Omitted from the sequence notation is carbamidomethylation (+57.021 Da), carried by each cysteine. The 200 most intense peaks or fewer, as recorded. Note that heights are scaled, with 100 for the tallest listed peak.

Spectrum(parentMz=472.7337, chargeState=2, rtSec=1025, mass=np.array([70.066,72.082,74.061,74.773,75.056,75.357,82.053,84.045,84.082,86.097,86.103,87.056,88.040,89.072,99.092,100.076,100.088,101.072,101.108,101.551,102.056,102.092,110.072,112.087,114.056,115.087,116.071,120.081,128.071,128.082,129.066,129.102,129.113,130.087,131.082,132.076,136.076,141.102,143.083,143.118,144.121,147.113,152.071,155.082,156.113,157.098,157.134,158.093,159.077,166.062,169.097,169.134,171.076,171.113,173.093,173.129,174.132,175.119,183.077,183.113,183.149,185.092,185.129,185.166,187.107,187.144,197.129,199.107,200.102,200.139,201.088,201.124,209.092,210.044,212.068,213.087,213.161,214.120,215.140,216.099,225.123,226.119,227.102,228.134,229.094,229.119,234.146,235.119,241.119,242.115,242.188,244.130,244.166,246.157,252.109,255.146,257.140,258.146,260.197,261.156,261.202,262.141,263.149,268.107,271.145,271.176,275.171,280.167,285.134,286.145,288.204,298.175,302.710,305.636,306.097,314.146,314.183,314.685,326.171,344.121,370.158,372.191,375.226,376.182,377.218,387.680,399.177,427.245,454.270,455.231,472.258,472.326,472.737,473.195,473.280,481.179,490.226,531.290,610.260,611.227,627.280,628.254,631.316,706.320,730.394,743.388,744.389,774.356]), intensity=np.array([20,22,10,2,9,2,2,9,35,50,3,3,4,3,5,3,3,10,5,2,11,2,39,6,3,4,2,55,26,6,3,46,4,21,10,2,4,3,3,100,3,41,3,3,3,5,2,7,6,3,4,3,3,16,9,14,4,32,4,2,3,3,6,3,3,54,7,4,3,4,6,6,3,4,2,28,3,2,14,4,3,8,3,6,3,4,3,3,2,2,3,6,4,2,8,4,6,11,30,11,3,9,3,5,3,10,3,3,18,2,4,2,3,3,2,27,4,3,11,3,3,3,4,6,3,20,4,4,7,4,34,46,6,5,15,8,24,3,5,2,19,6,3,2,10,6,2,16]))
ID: GIFHNNDK
Confidence: 0.99
Chemical formula: C41H61N13O13
Calculated mass: 943.4512 Da
Bond coverage: 6 of 7
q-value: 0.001
Neutral mass: 943.453 Da
Annotation:
84.082	imm(K-NH3)
86.097	imm(L/I)
87.056	imm(N)
88.040	imm(D)
101.108	imm(K)
110.072	imm(H)
120.081	imm(F)
129.102	y1-H2O
130.087	y1-NH3
143.118	a2
144.121	a2 iso1
147.113	y1
171.113	b2
244.130	y2-H2O
262.141	y2
305.636	y5-NH3 2+
314.146	y5 2+
344.121	NND internal
376.182	y3
387.680	y6 2+
399.177	FHN internal
481.179	HNND internal
490.226	y4
610.260	y5-NH3
627.280	y5
774.356	y6

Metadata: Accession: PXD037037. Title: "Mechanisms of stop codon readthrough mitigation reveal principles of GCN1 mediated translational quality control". The study covers Caenorhabditis elegans and Homo sapiens. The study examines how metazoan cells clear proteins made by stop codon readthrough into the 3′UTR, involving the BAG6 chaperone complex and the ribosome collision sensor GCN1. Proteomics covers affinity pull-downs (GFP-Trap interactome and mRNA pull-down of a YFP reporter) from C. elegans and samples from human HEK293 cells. The digesting enzyme was trypsin. Acquisition details: instrument Q Exactive HF, fragmentation HCD.